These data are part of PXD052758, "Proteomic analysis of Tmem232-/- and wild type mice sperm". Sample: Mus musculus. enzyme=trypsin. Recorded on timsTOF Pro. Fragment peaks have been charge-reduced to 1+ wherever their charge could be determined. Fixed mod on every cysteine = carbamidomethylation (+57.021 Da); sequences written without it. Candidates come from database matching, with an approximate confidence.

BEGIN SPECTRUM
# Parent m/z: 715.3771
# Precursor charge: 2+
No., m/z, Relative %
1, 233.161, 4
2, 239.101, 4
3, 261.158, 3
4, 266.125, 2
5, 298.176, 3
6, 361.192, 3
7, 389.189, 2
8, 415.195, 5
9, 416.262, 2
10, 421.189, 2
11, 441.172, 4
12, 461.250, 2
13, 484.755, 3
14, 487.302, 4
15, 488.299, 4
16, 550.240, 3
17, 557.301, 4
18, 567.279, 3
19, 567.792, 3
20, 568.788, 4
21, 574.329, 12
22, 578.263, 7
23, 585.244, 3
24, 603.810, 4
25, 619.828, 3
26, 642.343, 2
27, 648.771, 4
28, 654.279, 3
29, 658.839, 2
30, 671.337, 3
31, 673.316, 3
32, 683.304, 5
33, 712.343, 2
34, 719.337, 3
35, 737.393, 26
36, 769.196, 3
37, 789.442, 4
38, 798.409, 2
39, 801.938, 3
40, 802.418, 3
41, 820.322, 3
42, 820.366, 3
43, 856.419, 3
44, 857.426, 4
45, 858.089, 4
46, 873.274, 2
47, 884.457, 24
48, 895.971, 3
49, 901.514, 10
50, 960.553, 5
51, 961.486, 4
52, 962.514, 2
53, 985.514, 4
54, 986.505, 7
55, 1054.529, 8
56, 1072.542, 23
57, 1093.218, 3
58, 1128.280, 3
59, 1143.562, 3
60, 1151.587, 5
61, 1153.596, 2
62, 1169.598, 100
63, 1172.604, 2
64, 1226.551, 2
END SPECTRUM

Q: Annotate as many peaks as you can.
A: 416.262 y3+ +QLR; 487.302 y4+ +A; 574.329 y5+ +S; 737.393 y6+ +Y; 884.457 y7+ +F; 985.514 y8+ +T; 1072.542 y9+ +S; 1169.598 y10+ +P; 658.839 y11++ +F; 261.158 b2+ +LF; 856.419 b7+; 557.301 y5-NH3+; 1054.529 y9-H2O+; 1151.587 y10-H2O+; 233.161 a2+; 683.304 internal PSTFYS

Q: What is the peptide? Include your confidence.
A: LFPSTFYSAQLR
Certainty: very strong, 99%

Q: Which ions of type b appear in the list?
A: b2 and b7.

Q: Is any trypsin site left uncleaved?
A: No.

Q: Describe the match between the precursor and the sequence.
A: The error is -0.4 ppm relative to the theoretical m/z of 715.3774.

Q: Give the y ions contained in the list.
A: y3, y4, y5, y6, y7, y8, y9, y10 and y11.